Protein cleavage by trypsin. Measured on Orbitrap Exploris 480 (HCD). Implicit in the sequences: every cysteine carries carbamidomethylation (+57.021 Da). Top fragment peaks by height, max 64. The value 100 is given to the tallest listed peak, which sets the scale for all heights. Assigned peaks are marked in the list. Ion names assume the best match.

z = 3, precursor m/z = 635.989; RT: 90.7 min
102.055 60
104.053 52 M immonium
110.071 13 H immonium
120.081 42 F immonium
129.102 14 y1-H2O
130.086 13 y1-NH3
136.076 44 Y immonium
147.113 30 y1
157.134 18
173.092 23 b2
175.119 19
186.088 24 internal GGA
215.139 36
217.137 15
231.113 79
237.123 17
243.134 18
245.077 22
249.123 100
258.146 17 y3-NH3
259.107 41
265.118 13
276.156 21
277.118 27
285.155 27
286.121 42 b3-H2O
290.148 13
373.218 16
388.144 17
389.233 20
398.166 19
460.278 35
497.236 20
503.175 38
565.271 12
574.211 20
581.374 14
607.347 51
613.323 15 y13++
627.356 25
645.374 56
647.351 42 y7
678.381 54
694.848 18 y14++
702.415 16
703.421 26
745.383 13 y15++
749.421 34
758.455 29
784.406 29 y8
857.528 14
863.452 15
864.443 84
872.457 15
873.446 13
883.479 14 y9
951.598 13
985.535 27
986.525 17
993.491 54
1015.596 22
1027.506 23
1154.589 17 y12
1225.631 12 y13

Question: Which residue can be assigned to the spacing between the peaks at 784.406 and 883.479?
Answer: They sit 99.073 apart, and that matches valine (V) (residue mass 99.068).

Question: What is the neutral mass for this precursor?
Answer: The calculation (m/z − 1.00728) × 3 returns 1904.945 Da.

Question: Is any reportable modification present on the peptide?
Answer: No.

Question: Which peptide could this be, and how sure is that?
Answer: ATMLTYAGDVVHPAFGGAK
Certainty: 99%
Apparently also in the isolation window: QQSAVIPLLM[Oxidation]R [z=2] - y1 175.119, y5 645.374, y6 758.455, y7 857.528, y9 1015.596